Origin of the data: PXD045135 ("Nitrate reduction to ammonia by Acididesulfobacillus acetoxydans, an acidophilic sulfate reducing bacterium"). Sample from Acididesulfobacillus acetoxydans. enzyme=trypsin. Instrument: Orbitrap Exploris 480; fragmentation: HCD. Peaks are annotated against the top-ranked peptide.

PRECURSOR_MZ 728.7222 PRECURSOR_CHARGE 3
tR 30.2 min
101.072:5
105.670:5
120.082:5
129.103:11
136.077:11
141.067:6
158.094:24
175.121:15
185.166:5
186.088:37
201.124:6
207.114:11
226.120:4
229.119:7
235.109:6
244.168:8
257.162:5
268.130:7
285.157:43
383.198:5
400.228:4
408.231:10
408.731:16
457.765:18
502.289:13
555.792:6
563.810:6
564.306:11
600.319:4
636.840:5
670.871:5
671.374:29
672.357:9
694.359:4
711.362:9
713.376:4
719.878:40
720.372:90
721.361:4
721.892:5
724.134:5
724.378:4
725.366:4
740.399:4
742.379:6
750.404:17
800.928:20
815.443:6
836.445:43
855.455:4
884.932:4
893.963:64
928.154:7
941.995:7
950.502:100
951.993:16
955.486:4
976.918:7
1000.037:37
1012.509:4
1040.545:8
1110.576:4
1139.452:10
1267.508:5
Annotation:
ion	m/z
y1	175.121
y7	855.455
y10++	636.840
y11++	672.357
y13++	750.404
y14++	800.928
y15++	836.445
y16++	893.963
y17++	950.502
y18++	1000.037
b2	186.088
b3	285.157
b8	742.379
b14++	721.892
y17-NH3++	941.995
b3-NH3	268.130
b14-NH3++	713.376
a2	158.094
a3	257.162
LD-CO internal	201.124
PQ internal	226.120
LD internal	229.119
immonium Q	101.072
immonium F	120.082
Possible identities:
1. NAVLDATGVAFNRLPMNPQR (confidence 99%)
PTMs: none
Formula: C94H154N30O28S
Calculated monoisotopic mass: 2183.1270 Da
Intensity explained: 53%
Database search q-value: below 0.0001
Protein match: Aldehyde oxidase and xanthine dehydrogenase, a/b hammerhead domain protein (DEACI_0301, A0A8S0W9Z3)
Location: 732-751
Species: Acididesulfobacillus acetoxydans
Order not fixed by the main ion series: N1-A2, F11-R13, P15-Q19